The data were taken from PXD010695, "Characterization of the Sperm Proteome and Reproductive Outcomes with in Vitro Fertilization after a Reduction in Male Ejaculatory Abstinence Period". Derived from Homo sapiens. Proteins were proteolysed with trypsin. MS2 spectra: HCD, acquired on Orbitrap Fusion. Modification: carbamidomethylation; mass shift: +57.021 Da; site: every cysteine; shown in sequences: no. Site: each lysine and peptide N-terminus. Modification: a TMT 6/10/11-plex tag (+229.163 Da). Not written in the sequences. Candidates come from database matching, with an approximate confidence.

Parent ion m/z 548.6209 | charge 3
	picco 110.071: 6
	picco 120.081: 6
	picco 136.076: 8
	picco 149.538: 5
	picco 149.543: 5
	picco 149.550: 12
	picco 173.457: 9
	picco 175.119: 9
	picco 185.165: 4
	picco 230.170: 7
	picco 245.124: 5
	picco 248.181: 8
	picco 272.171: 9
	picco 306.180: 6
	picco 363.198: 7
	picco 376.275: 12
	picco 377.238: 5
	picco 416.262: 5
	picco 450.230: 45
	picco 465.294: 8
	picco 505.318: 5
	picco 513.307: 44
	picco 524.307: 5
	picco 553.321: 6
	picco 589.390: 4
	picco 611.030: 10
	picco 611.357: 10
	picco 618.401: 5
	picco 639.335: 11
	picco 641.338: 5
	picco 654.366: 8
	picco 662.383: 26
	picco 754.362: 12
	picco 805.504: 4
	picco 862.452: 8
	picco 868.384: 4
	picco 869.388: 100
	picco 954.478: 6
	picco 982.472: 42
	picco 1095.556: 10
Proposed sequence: FFDDDLLVSTSR
Conf.: confident
PTMs: only the fixed ones
Monoisotopic mass: 1642.8405 Da
Mass error: +0.2 ppm
Share of listed intensity explained: 58%
Bonds covered: 10 of 11
Protein match: Retinal rod rhodopsin-sensitive cGMP 3',5'-cyclic phosphodiesterase subunit delta (PDE6D, O43924)
Residues: 133-144
Organism: Homo sapiens
Order not shown by the fragments: T10-S11
Fragment ions:
- 120.081: Imm-F
- 175.119: y1
- 230.170: tag ion
- 245.124: y2-NH3
- 363.198: y3
- 377.238: b1
- 450.230: y4
- 524.307: b2
- 639.335: b3
- 662.383: y6
- 754.362: b4
- 869.388: b5
- 954.478: a6
- 982.472: b6
- 1095.556: b7